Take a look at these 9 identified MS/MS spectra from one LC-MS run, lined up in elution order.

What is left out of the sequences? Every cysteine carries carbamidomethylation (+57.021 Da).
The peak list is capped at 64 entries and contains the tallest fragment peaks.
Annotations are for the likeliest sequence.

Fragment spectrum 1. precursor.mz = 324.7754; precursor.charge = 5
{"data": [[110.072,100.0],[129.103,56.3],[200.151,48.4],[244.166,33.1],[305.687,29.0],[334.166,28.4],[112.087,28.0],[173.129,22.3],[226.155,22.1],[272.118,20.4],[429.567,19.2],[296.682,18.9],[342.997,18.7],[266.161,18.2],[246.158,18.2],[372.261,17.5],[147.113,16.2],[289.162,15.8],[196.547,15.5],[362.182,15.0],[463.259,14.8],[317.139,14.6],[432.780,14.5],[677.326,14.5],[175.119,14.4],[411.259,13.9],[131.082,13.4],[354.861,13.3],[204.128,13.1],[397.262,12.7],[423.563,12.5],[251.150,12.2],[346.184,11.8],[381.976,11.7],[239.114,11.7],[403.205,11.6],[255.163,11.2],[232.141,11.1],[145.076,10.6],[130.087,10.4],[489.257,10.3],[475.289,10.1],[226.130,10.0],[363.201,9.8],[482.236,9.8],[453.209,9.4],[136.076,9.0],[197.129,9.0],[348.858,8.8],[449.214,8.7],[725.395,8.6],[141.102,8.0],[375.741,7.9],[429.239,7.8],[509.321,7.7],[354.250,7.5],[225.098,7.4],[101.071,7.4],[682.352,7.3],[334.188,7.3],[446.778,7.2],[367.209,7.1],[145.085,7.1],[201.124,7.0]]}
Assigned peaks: 147.113 is y1; 244.166 is y2; 372.261 is y3; 509.321 is y4; 255.163 is y4(2+); 305.687 is y5(2+); 204.128 is y5(3+); 725.395 is y6; 363.201 is y6(2+); 463.259 is y8(2+); 354.861 is y9(3+); 317.139 is b2; 129.103 is y1-H2O; 130.087 is y1-NH3; 226.155 is y2-H2O; 354.250 is y3-H2O; 296.682 is y5-H2O(2+); 677.326 is b5-H2O; 367.209 is THK internal; 453.209 is HSLD internal; 482.236 is DTHK internal; 101.071 is immonium Q; 110.072 is immonium H; 112.087 is immonium R-NH3
Suggested sequence: RCQLHSLDTHKPK [0.99]
Molecular formula: C68H114N24O20S
Calculated monoisotopic mass: 1618.8362 Da
Source protein: Gametogenetin-binding protein 2 (GGNBP2, Q9H3C7)
Species: Homo sapiens

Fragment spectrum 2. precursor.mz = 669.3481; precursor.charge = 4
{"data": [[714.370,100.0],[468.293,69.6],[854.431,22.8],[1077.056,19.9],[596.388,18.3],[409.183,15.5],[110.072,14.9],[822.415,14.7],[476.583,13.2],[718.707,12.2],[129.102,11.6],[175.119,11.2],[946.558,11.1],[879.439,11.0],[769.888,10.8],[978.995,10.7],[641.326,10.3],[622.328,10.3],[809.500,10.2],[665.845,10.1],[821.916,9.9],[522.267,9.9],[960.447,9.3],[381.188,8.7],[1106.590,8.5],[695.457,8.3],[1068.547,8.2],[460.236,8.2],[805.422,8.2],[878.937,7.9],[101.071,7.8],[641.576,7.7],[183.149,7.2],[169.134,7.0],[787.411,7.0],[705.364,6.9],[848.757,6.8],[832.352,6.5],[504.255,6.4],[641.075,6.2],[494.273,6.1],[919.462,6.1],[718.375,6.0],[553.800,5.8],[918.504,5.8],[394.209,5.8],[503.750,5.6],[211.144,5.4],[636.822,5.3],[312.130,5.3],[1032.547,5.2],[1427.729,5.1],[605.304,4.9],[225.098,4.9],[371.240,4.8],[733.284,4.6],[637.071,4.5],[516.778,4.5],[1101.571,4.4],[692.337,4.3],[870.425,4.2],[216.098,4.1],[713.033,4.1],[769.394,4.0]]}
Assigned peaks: 175.119 is y1; 371.240 is y3; 468.293 is y4; 596.388 is y5; 695.457 is y6; 809.500 is y7; 946.558 is y8; 1106.590 is y9; 553.800 is y9(2+); 622.328 is y10(2+); 665.845 is y11(2+); 1427.729 is y12; 714.370 is y12(2+); 476.583 is y12(3+); 821.916 is y14(2+); 878.937 is y15(2+); 978.995 is y17(2+); 1077.056 is y19(2+); 854.431 is y23(3+); 641.075 is y23(4+); 211.144 is b2; 522.267 is b5; 805.422 is b8; 918.504 is b9; 1032.547 is b10; 516.778 is b10(2+); 705.364 is y12-H2O(2+); 769.394 is y13-H2O(2+); 769.888 is y13-NH3(2+); 870.425 is y15-NH3(2+); 1068.547 is y19-NH3(2+); 504.255 is b5-H2O; 787.411 is b8-H2O; 394.209 is b8-H2O(2+); 1101.571 is b11-H2O; 183.149 is a2; 494.273 is a5; 216.098 is SQ internal; 225.098 is SH internal; 312.130 is SSH internal; 409.183 is PSSH internal; 605.304 is PSSHPV internal; 733.284 is PSHCHN internal; 101.071 is immonium Q; 110.072 is immonium H; 641.326 is y23(4+) M+1; 641.576 is y23(4+) M+2; 822.415 is y14(2+) M+1; 879.439 is y15(2+) M+1
Suggested sequence: IPSSHPVSLNSQPSHCHNVKPPVR [0.99]
Molecular formula: C115H184N38O34S
Calculated monoisotopic mass: 2673.3558 Da
Source protein: E3 ubiquitin-protein ligase CBL-B (CBLB, Q13191)
Species: Homo sapiens

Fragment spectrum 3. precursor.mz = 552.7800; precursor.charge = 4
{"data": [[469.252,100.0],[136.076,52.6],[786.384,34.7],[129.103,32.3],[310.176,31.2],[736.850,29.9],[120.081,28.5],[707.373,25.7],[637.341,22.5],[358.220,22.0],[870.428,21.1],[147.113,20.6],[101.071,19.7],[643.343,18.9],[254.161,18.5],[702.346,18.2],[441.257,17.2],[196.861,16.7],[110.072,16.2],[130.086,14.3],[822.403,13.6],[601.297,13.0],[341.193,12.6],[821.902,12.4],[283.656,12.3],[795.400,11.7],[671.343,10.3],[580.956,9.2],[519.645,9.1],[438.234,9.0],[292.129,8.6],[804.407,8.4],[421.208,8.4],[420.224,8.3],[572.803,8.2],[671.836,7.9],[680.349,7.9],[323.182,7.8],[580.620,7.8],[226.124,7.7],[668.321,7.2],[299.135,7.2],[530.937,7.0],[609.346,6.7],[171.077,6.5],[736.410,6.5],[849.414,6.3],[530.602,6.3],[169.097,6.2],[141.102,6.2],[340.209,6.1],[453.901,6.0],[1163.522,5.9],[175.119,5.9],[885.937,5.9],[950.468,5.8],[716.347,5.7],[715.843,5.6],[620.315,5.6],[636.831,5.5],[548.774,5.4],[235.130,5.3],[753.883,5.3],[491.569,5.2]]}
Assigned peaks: 147.113 is y1; 310.176 is y2; 438.234 is y3; 601.297 is y4; 702.346 is y5; 849.414 is y6; 668.321 is y10(2+); 736.850 is y11(2+); 491.569 is y11(3+); 786.384 is y12(2+); 821.902 is y13(2+); 870.428 is y14(2+); 580.620 is y14(3+); 254.161 is b2; 341.193 is b3; 469.252 is b4; 235.130 is b4(2+); 283.656 is b5(2+); 637.341 is b6; 736.410 is b7; 572.803 is b10(2+); 636.831 is b11(2+); 680.349 is b12(2+); 453.901 is b12(3+); 753.883 is b13(2+); 804.407 is b14(2+); 885.937 is b15(2+); 129.103 is y1-H2O; 130.086 is y1-NH3; 420.224 is y3-H2O; 421.208 is y3-NH3; 323.182 is b3-H2O; 226.124 is b4-H2O(2+); 620.315 is b6-NH3; 671.343 is b12-H2O(2+); 671.836 is b12-NH3(2+); 795.400 is b14-H2O(2+); 441.257 is a4; 609.346 is a6; 141.102 is PA-CO internal; 169.097 is PA internal; 292.129 is YQ internal; 101.071 is immonium Q; 110.072 is immonium H; 120.081 is immonium F; 136.076 is immonium Y; 580.956 is y14(3+) M+1; 822.403 is y13(2+) M+1
Suggested sequence: RPSQPAVHRDQSFTYQYK [0.99]
Molecular formula: C98H146N30O29
Calculated monoisotopic mass: 2207.0872 Da
Source protein: Elongator complex protein 6 (ELP6, Q0PNE2)
Species: Homo sapiens

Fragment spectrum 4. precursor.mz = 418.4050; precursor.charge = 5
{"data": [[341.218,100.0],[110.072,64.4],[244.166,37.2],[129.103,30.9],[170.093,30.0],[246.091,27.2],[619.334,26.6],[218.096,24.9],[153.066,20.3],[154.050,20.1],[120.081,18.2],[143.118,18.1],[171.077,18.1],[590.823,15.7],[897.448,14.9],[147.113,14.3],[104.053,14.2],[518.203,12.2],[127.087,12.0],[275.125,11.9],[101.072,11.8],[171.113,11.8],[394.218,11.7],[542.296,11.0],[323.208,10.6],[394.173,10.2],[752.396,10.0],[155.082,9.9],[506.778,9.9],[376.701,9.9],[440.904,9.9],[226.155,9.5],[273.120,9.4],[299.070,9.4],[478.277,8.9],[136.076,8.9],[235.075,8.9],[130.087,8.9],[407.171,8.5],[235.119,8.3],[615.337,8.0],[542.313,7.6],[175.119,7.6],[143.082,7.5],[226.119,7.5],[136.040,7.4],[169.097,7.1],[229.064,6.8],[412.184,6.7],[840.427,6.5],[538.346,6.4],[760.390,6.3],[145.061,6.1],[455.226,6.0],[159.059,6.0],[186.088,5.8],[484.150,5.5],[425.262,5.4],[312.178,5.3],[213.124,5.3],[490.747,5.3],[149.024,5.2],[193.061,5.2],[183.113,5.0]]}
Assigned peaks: 147.113 is y1; 244.166 is y2; 341.218 is y3; 171.113 is y3(2+); 478.277 is y4; 615.337 is y5; 752.396 is y6; 376.701 is y6(2+); 506.778 is y8(2+); 542.296 is y9(2+); 590.823 is y10(2+); 394.218 is y10(3+); 619.334 is y11(2+); 246.091 is b2; 518.203 is b5; 129.103 is y1-H2O; 130.087 is y1-NH3; 226.155 is y2-H2O; 323.208 is y3-H2O; 229.064 is b2-NH3; 218.096 is a2; 127.087 is GP-CO internal; 145.061 is SG internal; 155.082 is GP internal; 169.097 is PA internal; 186.088 is GQ internal; 226.119 is GPA internal; 235.075 is SM(ox) internal; 235.119 is HP internal; 273.120 is SGQ internal; 275.125 is HH internal; 412.184 is HHH internal; 101.072 is immonium Q; 104.053 is immonium M; 110.072 is immonium H; 120.081 is immonium F
Suggested sequence: NMSGQVSM(ox)GPAFIHHHPPK [0.99]
Molecular formula: C91H138N28O25S2
Calculated monoisotopic mass: 2086.9829 Da
Source protein: TGF-beta-activated kinase 1 and MAP3K7-binding protein 2 (TAB2, Q9NYJ8)
Species: Homo sapiens

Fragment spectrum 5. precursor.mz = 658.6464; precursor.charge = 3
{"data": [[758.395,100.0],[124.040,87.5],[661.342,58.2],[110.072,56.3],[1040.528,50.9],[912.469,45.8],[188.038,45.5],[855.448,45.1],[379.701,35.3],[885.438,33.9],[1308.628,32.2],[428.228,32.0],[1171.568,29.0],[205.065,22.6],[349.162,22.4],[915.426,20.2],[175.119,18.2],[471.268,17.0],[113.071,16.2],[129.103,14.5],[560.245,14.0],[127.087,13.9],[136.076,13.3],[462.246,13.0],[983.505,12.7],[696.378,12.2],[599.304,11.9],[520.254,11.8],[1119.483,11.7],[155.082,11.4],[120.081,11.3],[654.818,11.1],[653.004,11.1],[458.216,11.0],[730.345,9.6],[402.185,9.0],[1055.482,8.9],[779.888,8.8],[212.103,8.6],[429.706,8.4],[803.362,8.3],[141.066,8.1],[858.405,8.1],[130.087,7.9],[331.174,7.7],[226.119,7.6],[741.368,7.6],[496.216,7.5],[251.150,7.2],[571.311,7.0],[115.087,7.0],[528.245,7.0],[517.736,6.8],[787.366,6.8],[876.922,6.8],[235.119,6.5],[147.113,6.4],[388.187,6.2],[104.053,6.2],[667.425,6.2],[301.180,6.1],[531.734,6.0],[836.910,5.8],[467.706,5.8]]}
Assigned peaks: 175.119 is y1; 661.342 is y5; 331.174 is y5(2+); 758.395 is y6; 379.701 is y6(2+); 855.448 is y7; 428.228 is y7(2+); 912.469 is y8; 983.505 is y9; 1040.528 is y10; 1171.568 is y11; 1308.628 is y12; 654.818 is y12(2+); 779.888 is y14(2+); 836.910 is y15(2+); 885.438 is y16(2+); 205.065 is b2; 803.362 is b7; 402.185 is b7(2+); 467.706 is b8(2+); 496.216 is b9(2+); 531.734 is b10(2+); 1119.483 is b11; 560.245 is b11(2+); 741.368 is y6-NH3; 876.922 is y16-NH3(2+); 141.066 is b2-CH4SO; 1055.482 is b11-CH4SO; 127.087 is GP-CO internal; 155.082 is GP internal; 212.103 is PN internal; 226.119 is PQ internal; 251.150 is HI internal; 349.162 is PNH internal; 462.246 is PNHI internal; 599.304 is PNHIH internal; 730.345 is PNHIHM internal; 104.053 is immonium M; 110.072 is immonium H; 120.081 is immonium F
Suggested sequence: GM(ox)PNHIHMGAGPPPQFNR [0.99]
Molecular formula: C85H128N28O23S2
Calculated monoisotopic mass: 1972.9149 Da
Source protein: Protein CASC3 (CASC3, O15234)
Species: Homo sapiens

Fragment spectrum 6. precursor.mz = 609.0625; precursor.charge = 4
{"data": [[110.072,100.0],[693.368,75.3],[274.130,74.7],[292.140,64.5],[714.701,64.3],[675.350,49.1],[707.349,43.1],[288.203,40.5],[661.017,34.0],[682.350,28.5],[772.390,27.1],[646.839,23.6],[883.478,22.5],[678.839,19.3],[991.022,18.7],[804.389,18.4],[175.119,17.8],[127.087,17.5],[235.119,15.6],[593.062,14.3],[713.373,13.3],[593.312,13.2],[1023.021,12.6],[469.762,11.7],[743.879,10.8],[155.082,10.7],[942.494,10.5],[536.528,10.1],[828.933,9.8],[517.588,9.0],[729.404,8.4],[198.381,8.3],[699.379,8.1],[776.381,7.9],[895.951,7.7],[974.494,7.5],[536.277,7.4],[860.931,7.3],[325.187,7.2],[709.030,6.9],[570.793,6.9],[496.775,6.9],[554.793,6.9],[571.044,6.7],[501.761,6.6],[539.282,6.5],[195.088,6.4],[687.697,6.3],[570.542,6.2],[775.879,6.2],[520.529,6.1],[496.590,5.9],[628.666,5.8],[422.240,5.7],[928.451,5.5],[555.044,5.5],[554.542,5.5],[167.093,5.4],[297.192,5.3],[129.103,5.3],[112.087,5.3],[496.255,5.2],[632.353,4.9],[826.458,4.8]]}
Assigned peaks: 175.119 is y1; 288.203 is y2; 699.379 is y6; 501.761 is y8(2+); 678.839 is y11(2+); 707.349 is y12(2+); 775.879 is y13(2+); 517.588 is y13(3+); 804.389 is y14(2+); 860.931 is y15(2+); 974.494 is y18(2+); 1023.021 is y19(2+); 682.350 is y19(3+); 714.701 is y20(3+); 536.277 is y20(4+); 570.542 is y21(4+); 155.082 is b2; 292.140 is b3; 713.373 is b8; 826.458 is b9; 883.478 is b10; 539.282 is b12(2+); 469.762 is y8-CH4SO(2+); 646.839 is y11-CH4SO(2+); 675.350 is y12-CH4SO(2+); 743.879 is y13-CH4SO(2+); 772.390 is y14-CH4SO(2+); 828.933 is y15-CH4SO(2+); 942.494 is y18-CH4SO(2+); 991.022 is y19-CH4SO(2+); 274.130 is b3-H2O; 127.087 is a2; 593.062 is p-CH4SO(4+); 167.093 is GH-CO internal; 195.088 is GH internal; 235.119 is PH internal; 325.187 is PGGL internal; 422.240 is PPGGL internal; 110.072 is immonium H; 112.087 is immonium R-NH3; 536.528 is y20(4+) M+1; 570.793 is y21(4+) M+1; 571.044 is y21(4+) M+2; 593.312 is p-CH4SO(4+) M+1; 776.381 is y13(2+) M+1
Suggested sequence: GPHPPGGLLGHGPQEM(ox)RGPQEIR [0.99]
Molecular formula: C104H165N35O31S
Calculated monoisotopic mass: 2432.2131 Da
Source protein: pre-mRNA 3' end processing protein WDR33 (WDR33, Q9C0J8)
Species: Homo sapiens

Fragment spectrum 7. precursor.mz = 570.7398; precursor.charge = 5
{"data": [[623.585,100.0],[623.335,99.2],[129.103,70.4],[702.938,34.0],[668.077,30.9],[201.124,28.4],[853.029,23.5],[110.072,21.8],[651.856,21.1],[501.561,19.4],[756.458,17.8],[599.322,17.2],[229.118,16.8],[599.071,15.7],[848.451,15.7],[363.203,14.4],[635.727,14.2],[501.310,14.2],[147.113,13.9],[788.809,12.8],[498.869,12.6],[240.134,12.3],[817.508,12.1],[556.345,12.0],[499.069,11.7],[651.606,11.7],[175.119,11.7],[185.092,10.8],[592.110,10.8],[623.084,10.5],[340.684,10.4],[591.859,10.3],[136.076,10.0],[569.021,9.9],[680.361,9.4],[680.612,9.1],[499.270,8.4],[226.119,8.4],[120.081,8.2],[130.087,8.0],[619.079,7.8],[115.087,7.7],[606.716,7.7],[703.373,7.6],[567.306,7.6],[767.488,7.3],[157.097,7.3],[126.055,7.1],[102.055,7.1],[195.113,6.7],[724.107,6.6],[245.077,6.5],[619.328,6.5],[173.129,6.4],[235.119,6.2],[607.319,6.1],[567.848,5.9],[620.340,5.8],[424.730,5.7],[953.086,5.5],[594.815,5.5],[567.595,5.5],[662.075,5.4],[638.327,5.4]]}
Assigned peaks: 147.113 is y1; 556.345 is y5; 702.938 is y13(2+); 817.508 is y15(2+); 853.029 is y16(2+); 569.021 is y16(3+); 606.716 is y17(3+); 953.086 is y18(2+); 635.727 is y18(3+); 668.077 is y19(3+); 724.107 is y21(3+); 756.458 is y22(3+); 788.809 is y23(3+); 229.118 is b2; 680.361 is b6; 340.684 is b6(2+); 848.451 is b8; 424.730 is b8(2+); 129.103 is y1-H2O; 130.087 is y1-NH3; 235.119 is b4-NH3(2+); 201.124 is a2; 363.203 is PPPA internal; 102.055 is immonium E
Suggested sequence: VEEKPPPAPSIATKPVRTGPIKPQAIK [0.90]
Molecular formula: C130H221N35O36
Calculated monoisotopic mass: 2848.6538 Da
Source protein: Protein PRRC2C (PRRC2C, Q9Y520)
Species: Homo sapiens

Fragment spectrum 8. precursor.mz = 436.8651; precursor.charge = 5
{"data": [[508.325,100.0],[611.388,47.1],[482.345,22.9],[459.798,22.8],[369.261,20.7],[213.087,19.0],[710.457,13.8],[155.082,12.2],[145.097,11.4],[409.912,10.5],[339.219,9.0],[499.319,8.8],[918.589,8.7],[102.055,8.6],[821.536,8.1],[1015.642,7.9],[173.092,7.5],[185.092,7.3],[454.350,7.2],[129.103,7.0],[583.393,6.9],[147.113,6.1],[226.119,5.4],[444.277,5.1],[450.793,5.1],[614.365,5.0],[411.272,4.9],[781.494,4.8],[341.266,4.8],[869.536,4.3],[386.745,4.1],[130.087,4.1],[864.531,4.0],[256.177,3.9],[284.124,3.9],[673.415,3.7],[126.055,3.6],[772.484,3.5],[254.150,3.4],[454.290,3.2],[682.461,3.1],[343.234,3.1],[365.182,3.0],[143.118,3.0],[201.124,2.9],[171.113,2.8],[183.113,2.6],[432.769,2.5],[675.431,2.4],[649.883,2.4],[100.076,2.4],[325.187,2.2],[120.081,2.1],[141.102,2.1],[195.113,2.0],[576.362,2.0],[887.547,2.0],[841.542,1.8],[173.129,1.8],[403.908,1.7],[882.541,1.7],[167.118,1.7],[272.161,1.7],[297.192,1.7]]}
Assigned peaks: 147.113 is y1; 343.234 is y3; 821.536 is y7; 411.272 is y7(2+); 918.589 is y8; 459.798 is y8(2+); 1015.642 is y9; 508.325 is y9(2+); 339.219 is y9(3+); 614.365 is y11(2+); 409.912 is y11(3+); 649.883 is y12(2+); 256.177 is b2; 369.261 is b3; 482.345 is b4; 611.388 is b5; 710.457 is b6; 781.494 is b7; 882.541 is b8; 129.103 is y1-H2O; 130.087 is y1-NH3; 120.081 is b2-NH3(2+); 297.192 is b5-H2O(2+); 864.531 is b8-H2O; 432.769 is b8-H2O(2+); 341.266 is a3; 454.350 is a4; 583.393 is a5; 682.461 is a6; 143.118 is VA-CO internal; 145.097 is AT-CO internal; 155.082 is AT-H2O internal; 167.118 is PP-CO internal; 171.113 is VA internal; 173.092 is AT internal; 185.092 is PD-CO internal; 195.113 is PP internal; 213.087 is PD internal; 254.150 is VAT-H2O internal; 272.161 is VAT internal; 284.124 is APD internal; 576.362 is PPRPK internal; 673.415 is PPPRPK internal; 675.431 is PRPKPV internal; 102.055 is immonium E
Suggested sequence: RVLLEVATAPDPPPRPKPVK [0.99]
Molecular formula: C100H170N28O26
Calculated monoisotopic mass: 2179.2841 Da
Source protein: Helicase SRCAP (SRCAP, Q6ZRS2)
Species: Homo sapiens

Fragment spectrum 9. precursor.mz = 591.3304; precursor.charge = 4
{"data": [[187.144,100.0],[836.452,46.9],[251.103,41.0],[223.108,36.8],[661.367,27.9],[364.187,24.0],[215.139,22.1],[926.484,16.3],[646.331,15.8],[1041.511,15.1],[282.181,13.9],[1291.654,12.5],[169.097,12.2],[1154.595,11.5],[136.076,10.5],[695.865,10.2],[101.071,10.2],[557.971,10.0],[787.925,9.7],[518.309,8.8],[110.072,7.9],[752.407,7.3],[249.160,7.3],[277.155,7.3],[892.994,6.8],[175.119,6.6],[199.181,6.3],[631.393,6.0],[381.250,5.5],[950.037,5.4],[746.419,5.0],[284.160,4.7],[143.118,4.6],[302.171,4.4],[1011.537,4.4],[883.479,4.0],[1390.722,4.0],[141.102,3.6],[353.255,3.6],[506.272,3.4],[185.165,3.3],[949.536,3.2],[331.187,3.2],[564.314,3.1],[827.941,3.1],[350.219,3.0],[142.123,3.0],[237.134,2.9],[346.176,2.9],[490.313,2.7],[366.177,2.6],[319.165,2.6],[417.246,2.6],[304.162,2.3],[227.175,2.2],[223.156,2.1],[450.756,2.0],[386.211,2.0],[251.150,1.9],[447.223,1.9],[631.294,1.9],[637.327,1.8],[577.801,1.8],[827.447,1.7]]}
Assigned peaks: 175.119 is y1; 304.162 is y2; 417.246 is y3; 564.314 is y4; 661.367 is y5; 331.187 is y5(2+); 926.484 is y7; 1041.511 is y8; 1154.595 is y9; 577.801 is y9(2+); 1291.654 is y10; 646.331 is y10(2+); 1390.722 is y11; 695.865 is y11(2+); 752.407 is y12(2+); 787.925 is y13(2+); 836.452 is y14(2+); 557.971 is y14(3+); 892.994 is y15(2+); 949.536 is y16(2+); 215.139 is b2; 302.171 is b3; 386.211 is y6-H2O(2+); 637.327 is y10-H2O(2+); 827.447 is y14-H2O(2+); 827.941 is y14-NH3(2+); 284.160 is b3-H2O; 447.223 is b4-H2O; 187.144 is a2; 141.102 is PA-CO internal; 169.097 is PA internal; 199.181 is LL-CO internal; 223.108 is SY-CO internal; 223.156 is HI-CO internal; 227.175 is LL internal; 237.134 is VH internal; 249.160 is YL-CO internal; 251.103 is SY internal; 251.150 is HI internal; 277.155 is YL internal; 282.181 is LPA internal; 346.176 is LSY-H2O internal; 350.219 is IVH internal; 364.187 is LSY internal; 366.177 is HIN(deam) internal; 381.250 is PAIV internal; 518.309 is PAIVH internal; 631.393 is PAIVHI internal; 101.071 is immonium Q; 110.072 is immonium H; 136.076 is immonium Y; 950.037 is y16(2+) M+1
Suggested sequence: TLSYLLPAIVHIN(deam)HQPFLER [0.95]
Molecular formula: C111H172N28O29
Calculated monoisotopic mass: 2361.2845 Da
Source protein: Probable ATP-dependent RNA helicase DDX5 (DDX5, P17844)
Species: Homo sapiens

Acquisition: Sample source (organism): Homo sapiens. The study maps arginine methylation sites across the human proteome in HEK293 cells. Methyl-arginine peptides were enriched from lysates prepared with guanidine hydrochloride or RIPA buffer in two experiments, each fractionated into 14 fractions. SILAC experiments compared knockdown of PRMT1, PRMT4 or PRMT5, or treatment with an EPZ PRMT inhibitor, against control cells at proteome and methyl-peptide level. The sample: strain: HEK293; material: cells; fraction: 04. The protease used was trypsin. Dissociation method: HCD.